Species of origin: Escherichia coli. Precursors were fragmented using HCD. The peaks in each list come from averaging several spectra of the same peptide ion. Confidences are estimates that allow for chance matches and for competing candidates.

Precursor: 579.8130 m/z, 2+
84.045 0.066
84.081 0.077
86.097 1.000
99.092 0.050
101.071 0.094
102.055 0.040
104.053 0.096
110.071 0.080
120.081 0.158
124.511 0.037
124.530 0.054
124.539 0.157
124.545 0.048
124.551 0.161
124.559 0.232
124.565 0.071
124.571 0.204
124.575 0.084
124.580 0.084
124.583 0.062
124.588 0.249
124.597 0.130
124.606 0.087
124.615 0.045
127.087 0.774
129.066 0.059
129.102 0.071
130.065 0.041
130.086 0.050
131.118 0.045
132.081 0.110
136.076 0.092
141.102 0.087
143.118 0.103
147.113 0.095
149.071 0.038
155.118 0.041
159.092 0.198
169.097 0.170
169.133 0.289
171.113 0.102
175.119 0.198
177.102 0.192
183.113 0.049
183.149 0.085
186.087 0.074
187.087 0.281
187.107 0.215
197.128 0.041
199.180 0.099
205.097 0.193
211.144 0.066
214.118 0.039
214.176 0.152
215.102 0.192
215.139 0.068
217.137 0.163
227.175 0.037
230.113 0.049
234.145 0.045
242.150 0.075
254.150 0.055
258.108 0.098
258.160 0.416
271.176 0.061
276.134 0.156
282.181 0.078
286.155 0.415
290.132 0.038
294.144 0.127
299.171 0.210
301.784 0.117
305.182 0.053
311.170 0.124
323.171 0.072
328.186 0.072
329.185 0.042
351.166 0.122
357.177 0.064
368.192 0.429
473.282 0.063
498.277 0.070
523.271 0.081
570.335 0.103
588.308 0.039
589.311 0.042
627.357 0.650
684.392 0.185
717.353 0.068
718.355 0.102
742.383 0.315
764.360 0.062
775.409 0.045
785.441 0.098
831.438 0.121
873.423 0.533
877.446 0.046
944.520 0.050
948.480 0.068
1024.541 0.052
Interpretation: IPALC(+57.02)DALASK, probable, 90%
Mods: carbamidomethylation on C5 | Molecular formula: C50H87N13O16S | Share of listed intensity explained: 14% | Cleavages seen: 7 of 10 | Species: Escherichia coli | Order taken from the database: C5-L8
Marked peaks: 147.113 y1+, 234.145 y2+, 305.182 y3+, 764.360 y7+, 877.446 y8+, 948.480 y9+, 523.271 y10++, 211.144 b2+, 282.181 b3+, 129.102 y1-H2O+, 130.086 y1-NH3+, 183.149 a2+, 84.081 imm(K-NH3), 86.097 imm(L/I)